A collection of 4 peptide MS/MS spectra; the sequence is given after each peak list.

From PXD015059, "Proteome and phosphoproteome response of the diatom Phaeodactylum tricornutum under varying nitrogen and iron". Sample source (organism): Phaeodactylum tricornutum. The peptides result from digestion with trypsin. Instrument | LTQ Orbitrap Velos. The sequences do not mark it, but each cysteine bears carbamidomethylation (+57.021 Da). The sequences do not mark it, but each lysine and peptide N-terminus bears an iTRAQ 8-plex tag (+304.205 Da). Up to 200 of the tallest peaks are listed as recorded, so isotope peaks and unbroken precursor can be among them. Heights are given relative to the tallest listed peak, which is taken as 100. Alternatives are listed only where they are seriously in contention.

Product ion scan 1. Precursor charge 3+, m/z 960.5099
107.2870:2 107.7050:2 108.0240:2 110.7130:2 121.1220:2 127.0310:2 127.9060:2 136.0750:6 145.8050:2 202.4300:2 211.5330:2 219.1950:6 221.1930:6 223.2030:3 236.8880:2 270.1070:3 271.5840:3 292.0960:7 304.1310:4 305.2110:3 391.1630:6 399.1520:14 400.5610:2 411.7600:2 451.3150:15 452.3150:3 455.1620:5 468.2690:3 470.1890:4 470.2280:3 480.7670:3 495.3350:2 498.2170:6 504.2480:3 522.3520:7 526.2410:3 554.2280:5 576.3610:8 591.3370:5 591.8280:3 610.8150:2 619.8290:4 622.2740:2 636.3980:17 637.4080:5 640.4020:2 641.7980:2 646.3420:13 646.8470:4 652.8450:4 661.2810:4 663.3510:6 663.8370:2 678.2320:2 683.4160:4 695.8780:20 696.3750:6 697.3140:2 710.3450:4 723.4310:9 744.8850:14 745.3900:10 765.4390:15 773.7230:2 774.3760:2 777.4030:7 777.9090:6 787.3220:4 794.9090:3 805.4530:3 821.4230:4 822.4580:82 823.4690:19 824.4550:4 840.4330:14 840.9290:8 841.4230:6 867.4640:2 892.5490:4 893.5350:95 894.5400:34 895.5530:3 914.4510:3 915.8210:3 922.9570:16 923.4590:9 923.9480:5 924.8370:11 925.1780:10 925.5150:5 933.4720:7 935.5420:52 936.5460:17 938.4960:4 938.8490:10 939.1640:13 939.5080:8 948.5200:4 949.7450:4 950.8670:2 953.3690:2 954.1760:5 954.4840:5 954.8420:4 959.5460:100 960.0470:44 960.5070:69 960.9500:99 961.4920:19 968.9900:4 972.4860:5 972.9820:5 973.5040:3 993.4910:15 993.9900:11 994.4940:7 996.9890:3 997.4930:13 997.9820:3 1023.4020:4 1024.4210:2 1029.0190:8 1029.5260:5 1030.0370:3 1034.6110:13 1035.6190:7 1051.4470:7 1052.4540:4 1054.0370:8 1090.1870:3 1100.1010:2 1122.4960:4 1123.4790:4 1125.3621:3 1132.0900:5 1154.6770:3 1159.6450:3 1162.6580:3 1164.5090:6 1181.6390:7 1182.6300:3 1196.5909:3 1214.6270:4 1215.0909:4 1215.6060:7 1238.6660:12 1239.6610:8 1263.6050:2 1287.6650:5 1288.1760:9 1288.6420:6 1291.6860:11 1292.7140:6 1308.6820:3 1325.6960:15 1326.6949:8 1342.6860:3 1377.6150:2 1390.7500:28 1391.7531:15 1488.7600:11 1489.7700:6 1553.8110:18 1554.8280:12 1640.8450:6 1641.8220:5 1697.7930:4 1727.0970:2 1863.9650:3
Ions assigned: y1 (451.32); y2 (522.35); y3 (636.40); y4 (765.44); y5 (822.46); y6 (935.54); y6(2+) (468.27); y7 (1034.61); y8 (1181.64); y9 (1238.67); y9(2+) (619.83); y10 (1325.70); y10(2+) (663.35); y11 (1488.76); y11(2+) (744.89); y16(2+) (993.49); y17(2+) (1029.02); b3 (576.36); b4 (723.43); b6 (893.54); b10 (1291.69); b11 (1390.75); b12 (1553.81); b13 (1640.85); y10-NH3 (1308.68); y16-CH4SO(2+) (961.49); precursor-H2O(3+) (954.18); precursor-NH3(3+) (954.48); int. PGD (270.11); int. SGM[Oxidation] (292.10); int. GM[Oxidation]V (304.13); int. SGM[Oxidation]V (391.16); int. PGDE (399.15); int. PGDEV (498.22); int. PGDEVY (661.28); Imm-Y (136.08); whole tag (305.21); reporter (121.12); y1 isotope (452.32); y11(2+) isotope (745.39); b6 isotope (894.54); y6 isotope (936.55); y16(2+) isotope (993.99); y16(2+) 2nd isotope (994.49); y17(2+) isotope (1029.53); y7 isotope (1035.62); y9 isotope (1239.66); y10 isotope (1326.69); b11 isotope (1391.75); y11 isotope (1489.77)
Peptide call: GTLFVAPGDEVYSGM[Oxidation]VIGENAK via the M+1 peak, 0.99
Chemical formula: C114[13C]14H204N30[15N]2O40S | Cleavages seen: 16 of 21

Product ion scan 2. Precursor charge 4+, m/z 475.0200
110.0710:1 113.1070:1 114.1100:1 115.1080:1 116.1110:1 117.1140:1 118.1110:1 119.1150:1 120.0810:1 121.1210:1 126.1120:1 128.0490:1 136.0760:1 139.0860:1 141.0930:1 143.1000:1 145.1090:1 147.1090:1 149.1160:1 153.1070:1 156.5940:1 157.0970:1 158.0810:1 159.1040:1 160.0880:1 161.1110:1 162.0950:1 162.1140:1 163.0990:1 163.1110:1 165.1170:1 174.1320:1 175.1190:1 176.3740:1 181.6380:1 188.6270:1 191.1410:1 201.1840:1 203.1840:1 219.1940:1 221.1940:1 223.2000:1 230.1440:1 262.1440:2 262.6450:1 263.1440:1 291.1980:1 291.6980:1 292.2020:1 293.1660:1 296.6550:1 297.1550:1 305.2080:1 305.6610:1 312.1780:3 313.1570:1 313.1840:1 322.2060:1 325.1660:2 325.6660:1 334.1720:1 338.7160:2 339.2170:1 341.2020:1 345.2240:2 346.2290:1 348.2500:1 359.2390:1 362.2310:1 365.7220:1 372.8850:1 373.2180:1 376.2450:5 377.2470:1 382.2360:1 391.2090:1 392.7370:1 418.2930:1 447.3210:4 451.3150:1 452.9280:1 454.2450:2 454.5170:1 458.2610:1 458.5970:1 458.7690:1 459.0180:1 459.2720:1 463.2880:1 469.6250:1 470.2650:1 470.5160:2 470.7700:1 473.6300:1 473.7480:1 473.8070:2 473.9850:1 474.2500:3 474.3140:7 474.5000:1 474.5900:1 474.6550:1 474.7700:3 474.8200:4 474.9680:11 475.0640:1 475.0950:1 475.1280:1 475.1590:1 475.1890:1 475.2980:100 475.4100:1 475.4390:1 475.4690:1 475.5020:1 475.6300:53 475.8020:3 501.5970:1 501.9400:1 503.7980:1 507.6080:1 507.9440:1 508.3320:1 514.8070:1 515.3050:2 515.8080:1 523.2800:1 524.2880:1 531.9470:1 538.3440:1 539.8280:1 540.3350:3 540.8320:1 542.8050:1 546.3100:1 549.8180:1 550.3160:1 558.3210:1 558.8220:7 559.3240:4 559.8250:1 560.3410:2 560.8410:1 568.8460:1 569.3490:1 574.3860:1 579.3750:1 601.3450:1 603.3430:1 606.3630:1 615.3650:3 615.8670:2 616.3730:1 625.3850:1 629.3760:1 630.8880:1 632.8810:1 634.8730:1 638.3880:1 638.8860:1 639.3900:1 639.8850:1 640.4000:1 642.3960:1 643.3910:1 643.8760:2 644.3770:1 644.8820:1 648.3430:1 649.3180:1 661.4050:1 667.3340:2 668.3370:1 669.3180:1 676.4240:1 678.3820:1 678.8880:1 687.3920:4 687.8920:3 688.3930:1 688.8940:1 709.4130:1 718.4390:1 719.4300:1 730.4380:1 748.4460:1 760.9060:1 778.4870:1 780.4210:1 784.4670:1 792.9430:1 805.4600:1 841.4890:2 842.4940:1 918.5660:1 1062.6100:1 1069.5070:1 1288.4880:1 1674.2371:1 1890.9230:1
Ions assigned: y1 (175.12); y2 (312.18); y2(2+) (156.59); y6(2+) (515.31); y7(2+) (558.82); y7(3+) (372.89); y8(2+) (615.37); y9(2+) (643.88); y10(2+) (687.39); y10(3+) (458.60); y11(2+) (760.91); y11(3+) (507.61); b1 (376.25); b2 (523.28); b4 (667.33); b5 (780.42); b8(2+) (678.89); b10(2+) (792.94); y7-H2O(2+) (549.82); y8-H2O(2+) (606.36); y9-H2O(2+) (634.87); y10-H2O(2+) (678.38); b4-H2O (649.32); a1 (348.25); precursor-CH4SO(4+) (458.77); precursor-H2O(4+) (470.27); precursor-NH3(4+) (470.52); precursor(4+) (474.77); int. GKLD (718.44); Imm-H (110.07); reporter (113.11); reporter (114.11); reporter (115.11); reporter (116.11); reporter (117.11); reporter (118.11); reporter (119.12); reporter (121.12); y2 isotope (313.18); y7(3+) isotope (373.22); b1 isotope (377.25); precursor-CH4SO(4+) isotope (459.02); precursor-CH4SO(4+) 2nd isotope (459.27); precursor-NH3(4+) isotope (470.77); y11(3+) isotope (507.94); y6(2+) isotope (515.81); b2 isotope (524.29); y7-H2O(2+) isotope (550.32); y7(2+) isotope (559.32); y7(2+) 2nd isotope (559.83); y8(2+) isotope (615.87); y8(2+) 2nd isotope (616.37); y9(2+) isotope (644.38); y9(2+) 2nd isotope (644.88); b4 isotope (668.34); y10(2+) isotope (687.89); y10(2+) 2nd isotope (688.39); y10(2+) 3rd isotope (688.89)
Peptide call: AM[Oxidation]SGLSGKLDHR via the M+1 peak, 0.99
Chemical formula: C66[13C]14H138N24[15N]2O24S | Cleavages seen: 9 of 11

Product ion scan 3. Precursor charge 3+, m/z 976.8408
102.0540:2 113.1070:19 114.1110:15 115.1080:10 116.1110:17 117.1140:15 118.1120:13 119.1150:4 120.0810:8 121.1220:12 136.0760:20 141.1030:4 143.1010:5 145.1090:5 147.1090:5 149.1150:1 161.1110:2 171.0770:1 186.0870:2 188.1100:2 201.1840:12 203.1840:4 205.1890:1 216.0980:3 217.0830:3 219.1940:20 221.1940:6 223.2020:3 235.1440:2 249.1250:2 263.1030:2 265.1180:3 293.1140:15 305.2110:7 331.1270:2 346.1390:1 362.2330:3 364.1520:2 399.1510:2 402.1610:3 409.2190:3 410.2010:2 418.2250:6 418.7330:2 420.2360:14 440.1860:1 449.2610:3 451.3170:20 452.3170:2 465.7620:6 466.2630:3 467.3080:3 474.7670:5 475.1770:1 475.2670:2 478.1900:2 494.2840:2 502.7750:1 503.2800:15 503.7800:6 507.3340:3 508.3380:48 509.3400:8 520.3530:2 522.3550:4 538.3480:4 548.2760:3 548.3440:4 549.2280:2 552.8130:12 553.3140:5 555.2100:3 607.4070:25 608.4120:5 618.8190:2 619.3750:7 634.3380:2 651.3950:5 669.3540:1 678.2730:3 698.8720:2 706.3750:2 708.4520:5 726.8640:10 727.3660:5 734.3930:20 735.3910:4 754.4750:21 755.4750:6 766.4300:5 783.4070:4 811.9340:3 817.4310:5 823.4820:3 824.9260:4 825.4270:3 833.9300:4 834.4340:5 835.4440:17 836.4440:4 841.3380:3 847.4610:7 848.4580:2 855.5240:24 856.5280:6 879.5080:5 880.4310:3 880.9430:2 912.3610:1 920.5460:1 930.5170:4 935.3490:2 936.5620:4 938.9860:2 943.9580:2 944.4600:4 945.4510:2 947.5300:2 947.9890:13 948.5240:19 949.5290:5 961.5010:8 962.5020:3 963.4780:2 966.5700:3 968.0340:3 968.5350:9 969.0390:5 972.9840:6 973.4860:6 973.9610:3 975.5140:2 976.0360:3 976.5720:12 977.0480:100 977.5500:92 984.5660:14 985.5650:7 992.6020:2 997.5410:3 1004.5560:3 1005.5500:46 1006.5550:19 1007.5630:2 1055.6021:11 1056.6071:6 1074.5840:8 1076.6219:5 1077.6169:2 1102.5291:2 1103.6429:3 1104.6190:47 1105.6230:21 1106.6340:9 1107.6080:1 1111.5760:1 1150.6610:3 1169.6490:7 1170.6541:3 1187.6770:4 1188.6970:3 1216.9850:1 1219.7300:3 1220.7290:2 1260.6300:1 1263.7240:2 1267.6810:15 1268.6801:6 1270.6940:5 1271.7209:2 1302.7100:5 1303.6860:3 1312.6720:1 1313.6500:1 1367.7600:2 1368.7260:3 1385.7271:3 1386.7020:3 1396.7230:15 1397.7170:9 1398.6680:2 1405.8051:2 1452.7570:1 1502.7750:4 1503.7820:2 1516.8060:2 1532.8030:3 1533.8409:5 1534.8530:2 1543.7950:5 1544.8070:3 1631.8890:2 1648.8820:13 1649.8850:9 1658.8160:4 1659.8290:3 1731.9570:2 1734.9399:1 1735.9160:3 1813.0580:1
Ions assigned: y1 (451.32); y2 (508.34); y3 (607.41); y4 (754.48); y5 (855.52); y6 (984.57); y7 (1055.60); y8 (1169.65); y9 (1270.69); y10 (1385.73); b1 (362.23); b2 (449.26); b4 (619.38); b5 (734.39); b6 (835.44); b7 (948.52); b8 (1005.55); b9 (1104.62); b10 (1267.68); b11 (1396.72); b12 (1543.80); b13 (1658.82); b6-H2O (817.43); b7-H2O (930.52); a8 (977.55); a9 (1076.62); a11 (1368.73); int. NA (186.09); int. TN (216.10); int. DT (217.08); int. TF (249.13); int. FD (263.10); int. YE-CO (265.12); int. YE (293.11); int. DTN (331.13); int. FDT-H2O (346.14); int. FDT (364.15); int. DTNA (402.16); int. FDTN (478.19); int. YEFD (555.21); Imm-E (102.05); Imm-Y (136.08); whole tag (305.21); reporter (113.11); reporter (114.11); reporter (115.11); reporter (116.11); reporter (117.11); reporter (118.11); reporter (119.12); reporter (121.12); y1 isotope (452.32); y2 isotope (509.34); y3 isotope (608.41); b5 isotope (735.39); y4 isotope (755.48); b6 isotope (836.44); y5 isotope (856.53); b7 isotope (949.53); y6 isotope (985.57); b8 isotope (1006.56); b8 2nd isotope (1007.56); y7 isotope (1056.61); a9 isotope (1077.62); b9 isotope (1105.62); b9 2nd isotope (1106.63); y8 isotope (1170.65); b10 isotope (1268.68); b11 isotope (1397.72); b12 isotope (1544.81); b13 isotope (1659.83)
Peptide call: GSVADTLGVYEFDTNAETFVGK, 0.99
Chemical formula: C117[13C]14H202N30[15N]2O43 | Cleavages seen: 20 of 21

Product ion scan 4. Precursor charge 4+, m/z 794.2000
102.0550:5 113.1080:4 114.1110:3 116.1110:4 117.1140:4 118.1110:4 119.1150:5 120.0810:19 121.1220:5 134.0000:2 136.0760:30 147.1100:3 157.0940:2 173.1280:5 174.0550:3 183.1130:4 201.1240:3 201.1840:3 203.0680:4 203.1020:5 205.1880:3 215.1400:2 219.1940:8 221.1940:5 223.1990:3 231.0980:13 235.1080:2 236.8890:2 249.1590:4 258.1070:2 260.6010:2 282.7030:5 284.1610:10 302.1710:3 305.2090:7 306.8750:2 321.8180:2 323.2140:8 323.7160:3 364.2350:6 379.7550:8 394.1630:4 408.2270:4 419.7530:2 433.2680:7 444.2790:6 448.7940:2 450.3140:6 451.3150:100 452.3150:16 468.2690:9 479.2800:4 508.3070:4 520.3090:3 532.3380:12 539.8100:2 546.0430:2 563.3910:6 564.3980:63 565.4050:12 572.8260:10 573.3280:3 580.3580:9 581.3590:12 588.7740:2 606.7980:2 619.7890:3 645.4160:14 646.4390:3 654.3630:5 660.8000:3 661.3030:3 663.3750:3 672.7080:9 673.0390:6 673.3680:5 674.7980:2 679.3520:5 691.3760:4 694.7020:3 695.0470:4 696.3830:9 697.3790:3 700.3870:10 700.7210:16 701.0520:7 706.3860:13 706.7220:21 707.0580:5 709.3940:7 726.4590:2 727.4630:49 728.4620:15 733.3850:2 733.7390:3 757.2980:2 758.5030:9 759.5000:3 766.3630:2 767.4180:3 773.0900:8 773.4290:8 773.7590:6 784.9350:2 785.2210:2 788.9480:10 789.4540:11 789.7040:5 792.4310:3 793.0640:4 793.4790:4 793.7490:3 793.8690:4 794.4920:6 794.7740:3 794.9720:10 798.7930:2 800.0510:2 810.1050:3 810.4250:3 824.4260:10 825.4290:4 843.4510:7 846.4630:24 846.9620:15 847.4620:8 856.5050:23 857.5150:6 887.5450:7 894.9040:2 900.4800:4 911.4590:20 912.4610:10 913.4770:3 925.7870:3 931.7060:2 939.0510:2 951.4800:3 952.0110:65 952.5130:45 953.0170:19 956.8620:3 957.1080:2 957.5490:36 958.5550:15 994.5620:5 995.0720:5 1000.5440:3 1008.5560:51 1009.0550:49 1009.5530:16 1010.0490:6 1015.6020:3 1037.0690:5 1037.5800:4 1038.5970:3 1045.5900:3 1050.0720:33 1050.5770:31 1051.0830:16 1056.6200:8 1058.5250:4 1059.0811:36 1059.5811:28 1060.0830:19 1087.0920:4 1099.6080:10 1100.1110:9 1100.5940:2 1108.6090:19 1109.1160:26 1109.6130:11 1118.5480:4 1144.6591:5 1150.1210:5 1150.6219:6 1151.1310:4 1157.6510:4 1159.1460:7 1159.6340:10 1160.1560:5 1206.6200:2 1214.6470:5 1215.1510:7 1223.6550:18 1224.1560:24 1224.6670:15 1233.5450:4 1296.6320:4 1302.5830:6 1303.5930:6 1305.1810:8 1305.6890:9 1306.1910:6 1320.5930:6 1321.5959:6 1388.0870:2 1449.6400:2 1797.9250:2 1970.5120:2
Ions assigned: y1 (451.32); y2 (564.40); y2(2+) (282.70); y3 (727.46); y3(2+) (364.24); y4 (856.51); y5 (957.55); y5(2+) (479.28); y6 (1056.62); y18(3+) (843.45); b1 (433.27); b2 (532.34); b3 (645.42); b4 (758.50); b5 (887.55); b6 (1015.60); b10(2+) (788.95); b11(2+) (846.46); b13(2+) (952.01); b14(2+) (1008.56); b15(2+) (1059.08); b16(2+) (1108.61); b17(2+) (1159.15); b18(2+) (1223.66); b19(2+) (1305.18); y4-H2O(2+) (419.75); y6-H2O (1038.60); b15-H2O(2+) (1050.07); b16-H2O(2+) (1099.61); b17-H2O(2+) (1150.12); b18-H2O(2+) (1214.65); int. TV-CO (173.13); int. TV-H2O (183.11); int. TV (201.12); int. TE-CO (203.10); int. IT (215.14); int. TE (231.10); int. EQ (258.11); int. TVT-H2O (284.16); int. TVT (302.17); Imm-E (102.06); Imm-Y (136.08); whole tag (305.21); reporter (113.11); reporter (114.11); reporter (116.11); reporter (117.11); reporter (118.11); reporter (119.12); reporter (121.12); y1 isotope (452.32); y2 isotope (565.41); y3 isotope (728.46); b4 isotope (759.50); b10(2+) isotope (789.45); b11(2+) isotope (846.96); b11(2+) 2nd isotope (847.46); y4 isotope (857.52); b13(2+) isotope (952.51); b13(2+) 2nd isotope (953.02); y5 isotope (958.56); b14(2+) isotope (1009.06); b14(2+) 2nd isotope (1009.55); b14(2+) 3rd isotope (1010.05); b15-H2O(2+) isotope (1050.58); b15-H2O(2+) 2nd isotope (1051.08); b15(2+) isotope (1059.58); b15(2+) 2nd isotope (1060.08); b16-H2O(2+) isotope (1100.11); b16(2+) isotope (1109.12); b16(2+) 2nd isotope (1109.61); b17-H2O(2+) isotope (1150.62); b17-H2O(2+) 2nd isotope (1151.13); b18-H2O(2+) isotope (1215.15); b18(2+) isotope (1224.16); b18(2+) 2nd isotope (1224.67); b19(2+) isotope (1305.69); b19(2+) 2nd isotope (1306.19)
Peptide call: QVLLEQEYIRDPNITVTEYIK via the M+1 peak, 0.99
Chemical formula: C130[13C]14H234N34[15N]2O43 | Cleavages seen: 16 of 20